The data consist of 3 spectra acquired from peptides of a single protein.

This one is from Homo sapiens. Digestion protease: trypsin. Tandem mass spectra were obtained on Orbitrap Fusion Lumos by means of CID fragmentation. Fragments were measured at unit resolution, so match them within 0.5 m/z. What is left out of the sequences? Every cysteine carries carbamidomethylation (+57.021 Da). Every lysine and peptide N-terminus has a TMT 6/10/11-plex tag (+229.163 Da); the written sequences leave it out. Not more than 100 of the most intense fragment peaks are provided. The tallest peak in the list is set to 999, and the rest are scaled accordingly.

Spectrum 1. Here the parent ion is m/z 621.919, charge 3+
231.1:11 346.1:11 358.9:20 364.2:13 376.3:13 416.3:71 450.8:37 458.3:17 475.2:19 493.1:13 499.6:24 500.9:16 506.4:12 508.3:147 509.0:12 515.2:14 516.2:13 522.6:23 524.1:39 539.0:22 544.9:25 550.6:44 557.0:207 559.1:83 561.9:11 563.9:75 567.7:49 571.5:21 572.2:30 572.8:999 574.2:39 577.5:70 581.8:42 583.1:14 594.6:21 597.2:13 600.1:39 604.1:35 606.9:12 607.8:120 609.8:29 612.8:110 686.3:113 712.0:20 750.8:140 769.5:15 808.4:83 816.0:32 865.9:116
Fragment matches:
ion	m/z
b3++	416.3
b4-H3PO4++	450.8
b5-H3PO4++	508.3
b5++	557.0
b6-H3PO4++	572.8
b6-H2O++	612.8
b7++	686.3
b8++	750.8
b9++	808.4
b10++	865.9
Proposed peptide: KEDS[+79.9663]DEEEDDD, near certain

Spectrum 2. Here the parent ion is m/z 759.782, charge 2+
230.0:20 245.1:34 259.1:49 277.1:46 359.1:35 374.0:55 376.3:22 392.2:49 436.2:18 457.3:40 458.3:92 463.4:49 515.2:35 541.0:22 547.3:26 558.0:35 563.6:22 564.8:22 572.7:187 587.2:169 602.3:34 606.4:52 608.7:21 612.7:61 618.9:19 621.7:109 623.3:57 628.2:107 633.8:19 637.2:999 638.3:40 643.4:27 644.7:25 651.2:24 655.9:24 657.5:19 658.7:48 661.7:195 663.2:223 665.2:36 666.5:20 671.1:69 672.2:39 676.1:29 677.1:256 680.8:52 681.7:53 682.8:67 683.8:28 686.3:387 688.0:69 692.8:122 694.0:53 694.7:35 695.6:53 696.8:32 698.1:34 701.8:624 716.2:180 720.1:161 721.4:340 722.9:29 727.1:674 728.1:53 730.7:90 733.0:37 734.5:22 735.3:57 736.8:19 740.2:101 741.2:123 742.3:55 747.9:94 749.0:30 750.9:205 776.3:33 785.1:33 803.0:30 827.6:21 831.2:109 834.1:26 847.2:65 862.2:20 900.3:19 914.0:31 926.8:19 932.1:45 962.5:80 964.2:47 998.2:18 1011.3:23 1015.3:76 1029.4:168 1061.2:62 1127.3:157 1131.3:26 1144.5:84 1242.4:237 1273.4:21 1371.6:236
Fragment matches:
ion	m/z
y2-H2O	259.1
y2	277.1
b1	359.1
y3-H2O	374.0
y3	392.2
b2	458.3
b3	587.2
b9-H3PO4++	637.2
y5	688.0
b4	716.2
precursor-H2O++	750.9
y6-H2O	785.1
y6	803.0
b5	831.2
y7-H3PO4	834.1
b6-H3PO4	900.3
y7	932.1
b7-H3PO4	1029.4
y8	1061.2
b7	1127.3
b8-H3PO4	1144.5
b8	1242.4
b9-H3PO4	1273.4
b9	1371.6
Proposed peptide: EVEEDS[+79.9663]EDEE, near certain

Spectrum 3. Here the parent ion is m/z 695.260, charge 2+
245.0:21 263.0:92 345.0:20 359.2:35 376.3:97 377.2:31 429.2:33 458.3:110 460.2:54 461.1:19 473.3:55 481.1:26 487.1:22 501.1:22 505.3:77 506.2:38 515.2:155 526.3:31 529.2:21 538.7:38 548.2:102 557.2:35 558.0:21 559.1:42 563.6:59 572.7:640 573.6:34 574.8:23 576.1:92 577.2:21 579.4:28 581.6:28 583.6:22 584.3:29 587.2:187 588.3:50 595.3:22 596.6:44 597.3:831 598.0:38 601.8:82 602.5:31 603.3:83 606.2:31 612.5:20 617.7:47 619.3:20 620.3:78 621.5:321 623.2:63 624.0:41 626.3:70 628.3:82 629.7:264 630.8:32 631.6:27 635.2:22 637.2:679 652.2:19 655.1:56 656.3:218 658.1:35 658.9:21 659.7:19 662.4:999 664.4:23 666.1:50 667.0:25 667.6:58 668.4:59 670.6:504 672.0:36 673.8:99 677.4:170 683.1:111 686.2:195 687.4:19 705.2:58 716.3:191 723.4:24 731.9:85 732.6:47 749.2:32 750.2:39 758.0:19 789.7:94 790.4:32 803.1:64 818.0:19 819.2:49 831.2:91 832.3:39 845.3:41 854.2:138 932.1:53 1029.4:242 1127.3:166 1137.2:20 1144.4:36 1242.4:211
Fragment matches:
ion	m/z
y2-H2O	245.0
y2	263.0
b1	359.2
b2	458.3
y4-H3PO4	461.1
b8-H3PO4++	572.7
y5-H3PO4	576.1
y5-H3PO4 isotope	577.2
b3	587.2
b3 isotope	588.3
precursor-H2O++	686.2
y6-H3PO4	705.2
b4	716.3
y6	803.1
b5	831.2
b5 isotope	832.3
y7	932.1
b7-H3PO4	1029.4
b7	1127.3
b8-H3PO4	1144.4
b8	1242.4
Proposed peptide: EVEEDS[+79.9663]EDE, near certain

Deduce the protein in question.
Nucleolin (NCL, P19338).

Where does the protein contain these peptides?
EVEEDSEDE (23-31), EVEEDSEDEE (23-32), KEDSDEEEDDD (142-152).

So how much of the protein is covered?
21 of 710 residues; coverage 3%.